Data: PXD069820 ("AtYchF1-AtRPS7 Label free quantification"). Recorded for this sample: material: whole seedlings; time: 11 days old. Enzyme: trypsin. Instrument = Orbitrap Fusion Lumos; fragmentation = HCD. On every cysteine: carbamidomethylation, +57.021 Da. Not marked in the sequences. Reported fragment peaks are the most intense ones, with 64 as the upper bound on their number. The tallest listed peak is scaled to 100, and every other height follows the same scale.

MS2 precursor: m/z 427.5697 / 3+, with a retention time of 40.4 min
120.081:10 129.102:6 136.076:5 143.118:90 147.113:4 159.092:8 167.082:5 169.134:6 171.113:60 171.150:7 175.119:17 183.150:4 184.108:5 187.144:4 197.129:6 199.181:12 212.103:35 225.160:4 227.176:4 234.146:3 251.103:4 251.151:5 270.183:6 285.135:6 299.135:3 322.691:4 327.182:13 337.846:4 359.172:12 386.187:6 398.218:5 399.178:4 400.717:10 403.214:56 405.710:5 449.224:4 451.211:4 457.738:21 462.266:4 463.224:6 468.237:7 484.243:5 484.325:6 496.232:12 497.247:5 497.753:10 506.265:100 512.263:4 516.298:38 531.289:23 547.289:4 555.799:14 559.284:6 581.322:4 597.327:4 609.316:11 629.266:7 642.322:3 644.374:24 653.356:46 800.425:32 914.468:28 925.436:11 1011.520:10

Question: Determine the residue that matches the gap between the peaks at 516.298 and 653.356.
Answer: Here the gap is 137.058, a match for histidine (H) with its residue mass of 137.059.

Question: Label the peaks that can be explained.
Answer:
m/z 175.119: y1 +R
m/z 403.214: y3 +PM
m/z 516.298: y4 +L
m/z 653.356: y5 +H
m/z 327.182: y5++
m/z 800.425: y6 +F
m/z 400.717: y6++
m/z 914.468: y7 +N
m/z 457.738: y7++
m/z 1011.520: y8 +P
m/z 506.265: y8++
m/z 337.846: y8+++
m/z 555.799: y9++ +V
m/z 171.113: b2 +AV
m/z 270.183: b3 +V
m/z 386.187: y3-NH3
m/z 449.224: y7-NH3++
m/z 497.753: y8-NH3++
m/z 547.289: y9-NH3++
m/z 143.118: a2
m/z 169.134: internal VP-CO
m/z 184.108: internal PN-CO
m/z 197.129: internal VP
m/z 212.103: internal PN
m/z 251.151: internal HL
m/z 285.135: internal FH
m/z 359.172: internal PNF
m/z 398.218: internal FHL
m/z 399.178: internal NFH
m/z 496.232: internal PNFH
m/z 512.263: internal NFHL
m/z 609.316: internal PNFHL
m/z 120.081: F immonium

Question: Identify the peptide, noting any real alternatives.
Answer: AVVPNFHLPMR [99%]